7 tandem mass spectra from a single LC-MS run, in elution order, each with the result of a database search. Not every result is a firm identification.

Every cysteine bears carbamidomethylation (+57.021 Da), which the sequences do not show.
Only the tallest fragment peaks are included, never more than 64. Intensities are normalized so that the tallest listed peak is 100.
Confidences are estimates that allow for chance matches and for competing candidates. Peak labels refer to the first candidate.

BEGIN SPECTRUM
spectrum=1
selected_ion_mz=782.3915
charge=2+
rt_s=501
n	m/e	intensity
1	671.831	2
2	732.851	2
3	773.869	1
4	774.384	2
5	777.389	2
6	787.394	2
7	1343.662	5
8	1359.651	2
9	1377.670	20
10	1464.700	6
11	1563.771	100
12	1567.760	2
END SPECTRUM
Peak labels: 787.394 -> y7, 1377.670 -> y12, 1464.700 -> y13, 732.851 -> y13++, 777.389 -> b7, 1359.651 -> y12-H2O, 773.869 -> precursor-NH3++, 1563.771 -> precursor
Assignment: VSPQEHVSNEVNPK (confidence 60%)
Measured neutral mass: 1562.768 Da

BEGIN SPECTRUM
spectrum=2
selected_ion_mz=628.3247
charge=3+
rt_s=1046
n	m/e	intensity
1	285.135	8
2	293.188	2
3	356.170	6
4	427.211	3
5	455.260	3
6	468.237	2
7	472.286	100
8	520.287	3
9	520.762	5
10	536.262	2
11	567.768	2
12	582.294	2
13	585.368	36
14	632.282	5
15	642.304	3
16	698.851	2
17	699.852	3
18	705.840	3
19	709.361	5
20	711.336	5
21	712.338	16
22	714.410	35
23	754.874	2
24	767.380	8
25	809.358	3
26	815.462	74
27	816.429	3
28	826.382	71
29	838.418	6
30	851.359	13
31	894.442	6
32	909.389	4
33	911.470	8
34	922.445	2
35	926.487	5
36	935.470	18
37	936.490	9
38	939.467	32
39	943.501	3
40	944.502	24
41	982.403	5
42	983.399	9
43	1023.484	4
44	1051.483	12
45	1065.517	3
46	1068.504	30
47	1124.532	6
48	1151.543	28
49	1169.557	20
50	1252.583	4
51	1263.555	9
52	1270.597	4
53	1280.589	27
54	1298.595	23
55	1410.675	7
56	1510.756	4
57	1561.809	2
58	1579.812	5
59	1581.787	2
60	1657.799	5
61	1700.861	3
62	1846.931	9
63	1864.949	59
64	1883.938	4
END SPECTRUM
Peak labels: 472.286 -> y4, 585.368 -> y5, 293.188 -> y5++, 714.410 -> y6, 815.462 -> y7, 944.502 -> y8, 285.135 -> b2, 356.170 -> b3, 826.382 -> b8, 939.467 -> b9, 1068.504 -> b10, 1169.557 -> b11, 1298.595 -> b12, 754.874 -> b14++, 455.260 -> y4-NH3, 926.487 -> y8-H2O, 520.287 -> y9-H2O++, 698.851 -> y13-H2O++, 1510.756 -> y14-NH3, 1581.787 -> y15-NH3, 809.358 -> b8-NH3, 922.445 -> b9-NH3, 1051.483 -> b10-NH3, 1151.543 -> b11-H2O, 1280.589 -> b12-H2O, 911.470 -> a9, 1270.597 -> a12
Assignment: FHAINGADLETEIPVTR (confidence 99%)
Molecular formula: C83H131N23O27
Theoretical neutral mass: 1881.9585 Da
Precursor error: -3.3 ppm
Matched intensity: 69%
Protein: 2-C-methyl-D-erythritol 4-phosphate cytidylyltransferase (ispD, A0AAP8NMG9)
Taxon: Akkermansia muciniphila
Measured neutral mass: 1881.952 Da

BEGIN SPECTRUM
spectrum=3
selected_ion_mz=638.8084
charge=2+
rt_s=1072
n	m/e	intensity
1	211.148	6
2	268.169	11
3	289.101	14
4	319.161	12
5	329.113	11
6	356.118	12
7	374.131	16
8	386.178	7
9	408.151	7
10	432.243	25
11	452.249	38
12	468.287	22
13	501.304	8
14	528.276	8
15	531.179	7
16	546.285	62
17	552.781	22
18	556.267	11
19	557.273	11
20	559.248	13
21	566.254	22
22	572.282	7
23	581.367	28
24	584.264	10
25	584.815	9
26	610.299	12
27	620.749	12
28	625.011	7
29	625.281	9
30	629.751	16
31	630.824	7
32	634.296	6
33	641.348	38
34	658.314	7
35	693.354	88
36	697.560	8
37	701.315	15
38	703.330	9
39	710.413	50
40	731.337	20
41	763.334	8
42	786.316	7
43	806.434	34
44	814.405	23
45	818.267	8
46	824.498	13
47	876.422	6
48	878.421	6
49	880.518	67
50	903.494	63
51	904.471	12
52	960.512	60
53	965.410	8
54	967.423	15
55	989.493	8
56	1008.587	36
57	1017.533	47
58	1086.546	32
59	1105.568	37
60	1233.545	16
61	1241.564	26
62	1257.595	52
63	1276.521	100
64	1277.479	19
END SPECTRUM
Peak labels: 319.161 -> y3, 432.243 -> y4, 546.285 -> y5, 693.354 -> y6, 806.434 -> y7, 903.494 -> y8, 452.249 -> y8++, 960.512 -> y9, 1017.533 -> y10, 552.781 -> y11++, 610.299 -> y12++, 374.131 -> b5, 584.264 -> b7, 731.337 -> b8, 528.276 -> y5-H2O, 1086.546 -> y11-H2O, 356.118 -> b5-H2O, 566.254 -> b7-H2O, 556.267 -> a7
Assignment: GDSGGPLFNLDGK (confidence 99%)
Molecular formula: C55H85N15O20
Theoretical neutral mass: 1275.6095 Da
Precursor error: -5.7 ppm
Matched intensity: 42%
Protein: Peptidase S1 and S6 chymotrypsin/Hap (Amuc_1791, B2UMQ3)
Taxon: Akkermansia muciniphila
Measured neutral mass: 1275.602 Da

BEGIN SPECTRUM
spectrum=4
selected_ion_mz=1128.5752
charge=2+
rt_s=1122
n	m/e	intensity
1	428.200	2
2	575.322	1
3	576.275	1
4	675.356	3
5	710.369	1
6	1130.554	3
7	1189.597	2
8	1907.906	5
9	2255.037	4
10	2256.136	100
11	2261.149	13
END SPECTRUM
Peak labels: 575.322 -> y5, 1189.597 -> y11, 576.275 -> b5, 675.356 -> b6, 2256.136 -> precursor
Assignment: SNQVFVYTKPGMDITPTVMK (confidence 60%)
Measured neutral mass: 2255.136 Da

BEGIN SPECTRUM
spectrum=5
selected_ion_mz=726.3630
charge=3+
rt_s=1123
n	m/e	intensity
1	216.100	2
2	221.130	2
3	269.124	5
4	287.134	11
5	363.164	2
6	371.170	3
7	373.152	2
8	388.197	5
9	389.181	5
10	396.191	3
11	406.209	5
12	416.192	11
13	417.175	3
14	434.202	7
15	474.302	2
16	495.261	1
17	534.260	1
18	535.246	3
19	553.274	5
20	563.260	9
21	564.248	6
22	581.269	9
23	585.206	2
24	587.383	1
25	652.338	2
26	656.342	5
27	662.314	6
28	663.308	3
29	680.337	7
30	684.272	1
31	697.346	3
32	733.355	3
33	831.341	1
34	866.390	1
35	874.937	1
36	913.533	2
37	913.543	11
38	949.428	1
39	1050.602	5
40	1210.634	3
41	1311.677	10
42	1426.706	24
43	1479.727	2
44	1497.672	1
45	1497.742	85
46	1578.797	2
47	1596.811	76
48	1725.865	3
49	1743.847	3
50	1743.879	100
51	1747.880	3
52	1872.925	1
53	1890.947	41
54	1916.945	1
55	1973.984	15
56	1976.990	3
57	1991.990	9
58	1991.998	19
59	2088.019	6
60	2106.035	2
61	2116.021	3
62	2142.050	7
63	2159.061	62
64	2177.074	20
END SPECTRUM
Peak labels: 474.302 -> y4, 587.383 -> y5, 913.543 -> y8, 1050.602 -> y9, 1210.634 -> y10, 1311.677 -> y11, 656.342 -> y11++, 1426.706 -> y12, 1497.742 -> y13, 1596.811 -> y14, 1743.879 -> y15, 1890.947 -> y16, 1991.998 -> y17, 2106.035 -> y18, 287.134 -> b3, 434.202 -> b4, 581.269 -> b5, 680.337 -> b6, 1479.727 -> y13-H2O, 1578.797 -> y14-H2O, 1725.865 -> y15-H2O, 1872.925 -> y16-H2O, 1973.984 -> y17-H2O, 2088.019 -> y18-H2O, 269.124 -> b3-H2O, 416.192 -> b4-H2O, 417.175 -> b4-NH3, 563.260 -> b5-H2O, 564.248 -> b5-NH3, 663.308 -> b6-NH3, 406.209 -> a4, 553.274 -> a5, 2177.074 -> precursor, 363.164 -> int(NTF), 396.191 -> int(TFF), 495.261 -> int(TFFV)
Assignment: ANTFFVADTCHPQTISVIR (confidence 99%)
Molecular formula: C96H149N27O29S
Theoretical neutral mass: 2176.0735 Da
Precursor error: -2.9 ppm
Matched intensity: 79%
Protein: Glycine dehydrogenase (decarboxylating) (gcvP, B2UNH4)
Taxon: Akkermansia muciniphila
Measured neutral mass: 2176.067 Da

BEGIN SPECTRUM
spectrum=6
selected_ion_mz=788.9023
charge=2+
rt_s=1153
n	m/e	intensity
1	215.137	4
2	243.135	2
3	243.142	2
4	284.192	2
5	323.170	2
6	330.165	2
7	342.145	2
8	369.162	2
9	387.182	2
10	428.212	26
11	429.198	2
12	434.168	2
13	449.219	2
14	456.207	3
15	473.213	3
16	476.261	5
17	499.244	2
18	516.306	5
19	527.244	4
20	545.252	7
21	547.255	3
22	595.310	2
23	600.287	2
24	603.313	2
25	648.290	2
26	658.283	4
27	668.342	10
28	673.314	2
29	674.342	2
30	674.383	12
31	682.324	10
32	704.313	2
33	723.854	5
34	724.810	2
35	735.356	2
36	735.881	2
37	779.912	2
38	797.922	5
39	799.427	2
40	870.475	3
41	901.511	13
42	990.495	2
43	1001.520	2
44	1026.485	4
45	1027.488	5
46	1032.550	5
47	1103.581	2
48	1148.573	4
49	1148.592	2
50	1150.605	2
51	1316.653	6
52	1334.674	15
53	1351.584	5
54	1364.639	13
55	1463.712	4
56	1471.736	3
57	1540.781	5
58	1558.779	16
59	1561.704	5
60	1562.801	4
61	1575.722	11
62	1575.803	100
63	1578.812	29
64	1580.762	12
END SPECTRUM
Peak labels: 516.306 -> y4, 674.383 -> y6, 901.511 -> y8, 1032.550 -> y9, 1103.581 -> y10, 1334.674 -> y13, 1463.712 -> y14, 243.135 -> b2, 330.165 -> b3, 387.182 -> b4, 545.252 -> b6, 1316.653 -> y13-H2O, 723.854 -> y14-NH3++, 456.207 -> b5-H2O, 527.244 -> b6-H2O, 658.283 -> b7-H2O, 215.137 -> a2, 779.912 -> precursor-H2O++
Assignment: IESGSAMLNGTDLLR (confidence 99%)
Molecular formula: C65H113N19O24S
Theoretical neutral mass: 1575.7927 Da
Precursor error: -1.7 ppm
Matched intensity: 23%
Protein: Oligopeptide/dipeptide ABC transporter, ATPase subunit (Amuc_0320, B2UMV6)
Taxon: Akkermansia muciniphila
Measured neutral mass: 1575.790 Da

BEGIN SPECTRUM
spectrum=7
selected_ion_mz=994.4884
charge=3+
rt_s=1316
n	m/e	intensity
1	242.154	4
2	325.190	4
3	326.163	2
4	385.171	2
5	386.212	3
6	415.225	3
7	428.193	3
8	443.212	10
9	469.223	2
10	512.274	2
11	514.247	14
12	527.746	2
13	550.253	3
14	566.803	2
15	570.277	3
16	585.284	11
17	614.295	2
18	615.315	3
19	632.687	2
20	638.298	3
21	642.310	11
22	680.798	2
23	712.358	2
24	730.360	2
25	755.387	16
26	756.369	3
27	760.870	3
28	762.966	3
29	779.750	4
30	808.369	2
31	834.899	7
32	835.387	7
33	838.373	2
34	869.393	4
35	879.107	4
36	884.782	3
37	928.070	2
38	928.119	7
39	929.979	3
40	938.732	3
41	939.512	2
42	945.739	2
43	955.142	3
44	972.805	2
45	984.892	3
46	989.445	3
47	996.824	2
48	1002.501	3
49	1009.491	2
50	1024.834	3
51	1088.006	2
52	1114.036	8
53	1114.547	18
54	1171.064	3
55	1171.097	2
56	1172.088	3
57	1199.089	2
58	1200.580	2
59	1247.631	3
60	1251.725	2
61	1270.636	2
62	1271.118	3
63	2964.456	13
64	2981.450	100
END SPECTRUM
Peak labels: 756.369 -> y6, 527.746 -> y9++, 834.899 -> y15++, 1114.036 -> y20++, 1199.089 -> y22++, 884.782 -> y25+++, 443.212 -> b4, 514.247 -> b5, 585.284 -> b6, 642.310 -> b7, 755.387 -> b8, 1200.580 -> b12, 512.274 -> y4-H2O, 2981.450 -> precursor, 1114.547 -> y20++ isotope
Assignment: AEELAAGLPNSFIPGQFANPSNPEAHFR (confidence 90%)
Molecular formula: C134H197N37O41
Theoretical neutral mass: 2980.4468 Da
Precursor error: -1.1 ppm
Matched intensity: 58%
Protein: Cysteine synthase (Amuc_2014, B2UP53)
Taxon: Akkermansia muciniphila
Measured neutral mass: 2980.443 Da

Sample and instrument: The material is from Akkermansia muciniphila ATCC BAA-835. Sample conditions: strain: ATCC BAA-835; treatment: monoculture; medium: BHI base medium; material: cell pellet; time: 24 h. Digestion enzyme: trypsin. Instrument = timsTOF Pro.